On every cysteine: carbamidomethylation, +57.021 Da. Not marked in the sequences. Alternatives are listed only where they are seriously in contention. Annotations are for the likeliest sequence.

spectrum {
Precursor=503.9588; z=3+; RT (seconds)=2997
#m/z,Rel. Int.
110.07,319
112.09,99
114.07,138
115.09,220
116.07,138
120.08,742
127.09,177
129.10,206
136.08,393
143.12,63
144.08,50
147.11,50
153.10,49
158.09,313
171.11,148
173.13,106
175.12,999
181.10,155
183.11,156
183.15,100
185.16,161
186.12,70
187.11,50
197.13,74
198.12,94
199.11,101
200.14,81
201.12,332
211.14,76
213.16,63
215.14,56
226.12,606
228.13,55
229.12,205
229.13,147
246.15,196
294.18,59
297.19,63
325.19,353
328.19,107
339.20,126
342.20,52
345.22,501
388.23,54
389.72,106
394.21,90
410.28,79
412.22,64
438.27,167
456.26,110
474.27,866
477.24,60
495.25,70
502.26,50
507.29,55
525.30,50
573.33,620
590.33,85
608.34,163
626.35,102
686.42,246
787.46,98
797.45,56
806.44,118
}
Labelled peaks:
175.12 → y1
246.15 → y2
345.22 → y3
474.27 → y4
573.33 → y5
686.42 → y6
787.46 → y7
211.14 → b2
339.20 → b3
438.27 → b4
525.30 → b5
626.35 → b6
158.09 → y1-NH3
229.13 → y2-NH3
328.19 → y3-NH3
456.26 → y4-H2O
507.29 → b5-H2O
608.34 → b6-H2O
806.44 → b8-H2O
183.15 → a2
410.28 → a4
143.12 → internal-VA-CO
171.11 → internal-VA
181.10 → internal-TP-H2O
185.16 → internal-LV-CO
187.11 → internal-VS
197.13 → internal-TL-H2O
198.12 → internal-PQ-CO
199.11 → internal-TP
200.14 → internal-QV-CO
201.12 → internal-VE-CO
213.16 → internal-LV
215.14 → internal-TL
226.12 → internal-PQ
228.13 → internal-QV
229.12 → internal-VE
325.19 → internal-PQV
412.22 → internal-PQVS
112.09 → Imm-R-NH3
Top hit: LPQVSTPTLVEVAR
Match confidence: high, 99%
Competing matches: none found
Mods: none
Formula: C67H116N18O21
Monoisotopic mass: 1508.8562 Da
Intensity explained: 69%
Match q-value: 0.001
From protein: Albumin (ALB, A0A6I9IHM8)
Position in protein: 438-451
Protein's organism: Vicugna pacos
Stretches of unproven order: L1-P2

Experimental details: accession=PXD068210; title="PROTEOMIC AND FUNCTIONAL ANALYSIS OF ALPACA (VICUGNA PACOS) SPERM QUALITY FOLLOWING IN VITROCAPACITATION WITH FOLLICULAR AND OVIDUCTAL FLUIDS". Organism(s): Vicugna pacos. Sample details: material: follicular fluid; time: preovulatory (7-9 mm follicles). The protein sample was treated with trypsin for digestion. The instrument in this experiment was Q Exactive; ions were fragmented by HCD.